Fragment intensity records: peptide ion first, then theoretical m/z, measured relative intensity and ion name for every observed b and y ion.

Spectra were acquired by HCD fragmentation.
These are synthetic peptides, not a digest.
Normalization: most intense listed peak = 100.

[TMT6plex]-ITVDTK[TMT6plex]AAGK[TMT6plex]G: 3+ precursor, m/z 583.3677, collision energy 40
343.254 [44.0] b1;
433.297 [6.0] y2;
444.302 [18.0] b2;
490.319 [24.0] y3;
495.329 [8.0] y6^2;
543.370 [11.0] b3;
545.853 [100.0] y7^2;
558.855 [8.0] b6^2;
561.356 [24.0] y4;
594.374 [11.0] b7^2;
603.366 [18.0] y8^2;
629.892 [7.0] b8^2;
632.393 [31.0] y5;
652.901 [13.0] y9^2;
658.397 [60.0] b4;
703.424 [48.0] y10^2;
759.445 [9.0] b5;
1205.725 [5.0] y8

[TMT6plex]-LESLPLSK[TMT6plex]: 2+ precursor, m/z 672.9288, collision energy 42
343.254 [82.0] b1;
376.276 [2.0] y1;
463.308 [7.0] y2;
472.297 [89.0] b2;
559.329 [61.0] b3;
576.392 [39.0] y3;
672.413 [38.0] b4;
673.445 [100.0] y4;
769.466 [20.0] b5;
786.529 [51.0] y5;
873.561 [33.0] y6;
1002.603 [19.0] y7

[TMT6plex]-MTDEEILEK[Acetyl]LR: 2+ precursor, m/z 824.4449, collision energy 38
175.119 [100.0] y1;
288.203 [14.0] y2;
361.211 [58.0] b1;
458.309 [47.0] y3;
462.258 [15.0] b2;
577.285 [58.0] b3;
587.351 [8.0] y4;
700.435 [9.0] y5;
706.328 [17.0] b4;
813.519 [16.0] y6;
835.370 [49.0] b5;
942.562 [11.0] y7;
948.455 [31.0] b6;
1061.539 [14.0] b7;
1071.604 [31.0] y8;
1186.631 [8.0] y9;
1190.581 [15.0] b8;
1287.679 [14.0] y10;
1360.687 [3.0] b9

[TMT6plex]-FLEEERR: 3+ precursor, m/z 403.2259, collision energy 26
166.114 [26.0] y2^2;
175.119 [19.0] y1;
230.635 [100.0] y3^2;
295.156 [37.0] y4^2;
331.220 [6.0] y2;
377.239 [23.0] b1;
416.220 [4.0] y6^2;
460.263 [2.0] y3;
490.323 [25.0] b2;
517.279 [13.0] b6^2;
589.305 [1.0] y4;
619.365 [32.0] b3;
718.348 [1.0] y5;
748.408 [34.0] b4;
877.450 [8.0] b5